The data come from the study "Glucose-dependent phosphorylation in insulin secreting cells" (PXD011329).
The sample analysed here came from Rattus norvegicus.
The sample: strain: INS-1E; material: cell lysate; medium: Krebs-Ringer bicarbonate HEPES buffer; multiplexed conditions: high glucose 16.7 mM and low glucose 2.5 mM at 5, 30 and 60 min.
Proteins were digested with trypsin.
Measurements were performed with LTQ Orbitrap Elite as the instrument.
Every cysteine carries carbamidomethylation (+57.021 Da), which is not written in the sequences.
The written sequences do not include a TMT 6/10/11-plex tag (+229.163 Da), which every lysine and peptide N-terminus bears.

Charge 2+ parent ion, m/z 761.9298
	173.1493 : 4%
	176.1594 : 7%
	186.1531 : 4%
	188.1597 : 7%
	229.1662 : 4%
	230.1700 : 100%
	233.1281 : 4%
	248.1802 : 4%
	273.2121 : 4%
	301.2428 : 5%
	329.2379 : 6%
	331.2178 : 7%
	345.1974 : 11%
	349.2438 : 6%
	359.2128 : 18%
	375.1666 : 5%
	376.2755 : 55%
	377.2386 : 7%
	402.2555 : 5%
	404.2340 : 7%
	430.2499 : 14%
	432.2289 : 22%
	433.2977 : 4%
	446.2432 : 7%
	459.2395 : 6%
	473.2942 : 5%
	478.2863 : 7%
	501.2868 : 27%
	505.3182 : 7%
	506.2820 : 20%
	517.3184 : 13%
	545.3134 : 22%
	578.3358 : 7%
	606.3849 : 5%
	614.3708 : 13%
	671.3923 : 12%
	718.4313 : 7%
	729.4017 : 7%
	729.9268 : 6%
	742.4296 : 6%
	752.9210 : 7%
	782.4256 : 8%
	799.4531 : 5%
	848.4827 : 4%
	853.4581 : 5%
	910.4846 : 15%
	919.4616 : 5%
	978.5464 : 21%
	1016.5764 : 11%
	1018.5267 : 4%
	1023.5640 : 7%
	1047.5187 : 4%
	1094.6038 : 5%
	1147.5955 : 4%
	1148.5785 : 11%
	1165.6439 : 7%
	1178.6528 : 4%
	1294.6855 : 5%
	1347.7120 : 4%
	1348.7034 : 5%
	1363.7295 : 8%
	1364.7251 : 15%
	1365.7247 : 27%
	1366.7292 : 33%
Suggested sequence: DSLPYNVEK (prob. 99%)
Modifications: only the fixed ones; Precursor error: +0.4 ppm; Backbone bonds with an ion: 6 of 8; Precursor neutral mass: 1521.845 Da; Order taken from the database: P4-Y5, N6-V7
Peak identities:
376.2755  y1 +K
505.3182  y2 +E
718.4313  y4 +NV
978.5464  y6 +PY
1178.6528  y8 +SL
345.1974  b1 +D
432.2289  b2 +S
545.3134  b3 +L
404.2340  a2
517.3184  a3
752.9210  parent-H2O++
375.1666  internal-PYN
230.1700  tag ion